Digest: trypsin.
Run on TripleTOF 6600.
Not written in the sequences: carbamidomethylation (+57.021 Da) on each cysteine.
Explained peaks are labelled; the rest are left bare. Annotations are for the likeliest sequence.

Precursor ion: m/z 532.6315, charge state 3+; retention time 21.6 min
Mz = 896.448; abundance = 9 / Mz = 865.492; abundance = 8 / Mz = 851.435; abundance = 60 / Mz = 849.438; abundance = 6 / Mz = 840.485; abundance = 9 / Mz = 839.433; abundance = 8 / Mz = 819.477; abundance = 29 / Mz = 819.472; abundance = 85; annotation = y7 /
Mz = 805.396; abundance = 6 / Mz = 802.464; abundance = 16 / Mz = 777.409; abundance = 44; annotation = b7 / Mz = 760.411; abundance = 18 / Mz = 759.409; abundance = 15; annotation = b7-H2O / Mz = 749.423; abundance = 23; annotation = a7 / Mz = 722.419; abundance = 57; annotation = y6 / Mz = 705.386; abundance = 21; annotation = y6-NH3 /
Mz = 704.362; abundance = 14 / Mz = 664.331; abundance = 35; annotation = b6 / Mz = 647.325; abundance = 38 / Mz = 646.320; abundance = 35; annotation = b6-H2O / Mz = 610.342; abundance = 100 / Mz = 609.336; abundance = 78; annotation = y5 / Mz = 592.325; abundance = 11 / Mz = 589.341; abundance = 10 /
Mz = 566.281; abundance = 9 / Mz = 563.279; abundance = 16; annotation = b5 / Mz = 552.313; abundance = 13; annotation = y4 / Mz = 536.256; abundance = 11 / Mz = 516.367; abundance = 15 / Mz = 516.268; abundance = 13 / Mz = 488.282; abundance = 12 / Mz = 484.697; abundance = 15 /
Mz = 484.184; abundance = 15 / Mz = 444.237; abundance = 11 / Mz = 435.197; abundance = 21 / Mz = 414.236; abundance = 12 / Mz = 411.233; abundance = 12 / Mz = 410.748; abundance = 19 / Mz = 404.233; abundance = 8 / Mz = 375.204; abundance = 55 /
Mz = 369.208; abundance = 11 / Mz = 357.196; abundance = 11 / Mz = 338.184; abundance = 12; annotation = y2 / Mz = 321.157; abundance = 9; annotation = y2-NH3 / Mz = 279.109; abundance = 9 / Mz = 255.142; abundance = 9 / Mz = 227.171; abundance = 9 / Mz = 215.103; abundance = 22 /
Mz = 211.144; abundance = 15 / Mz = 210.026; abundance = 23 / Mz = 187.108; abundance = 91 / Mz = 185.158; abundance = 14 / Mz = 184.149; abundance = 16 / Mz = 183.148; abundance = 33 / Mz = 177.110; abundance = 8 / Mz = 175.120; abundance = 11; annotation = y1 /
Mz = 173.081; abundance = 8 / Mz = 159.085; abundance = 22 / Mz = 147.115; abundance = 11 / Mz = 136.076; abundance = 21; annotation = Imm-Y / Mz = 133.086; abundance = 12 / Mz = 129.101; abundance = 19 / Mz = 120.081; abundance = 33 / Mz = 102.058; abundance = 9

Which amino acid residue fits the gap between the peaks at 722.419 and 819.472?
The step is 97.053; proline (P) has residue mass 97.053 and matches it.

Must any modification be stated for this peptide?
The answer is no.

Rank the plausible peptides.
{"KGDYVTIPIGTIYR": "99%"}

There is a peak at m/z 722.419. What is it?
m/z 722.419 corresponds to y6, i.e. the last 6 residues (IGTIYR), charge 1+.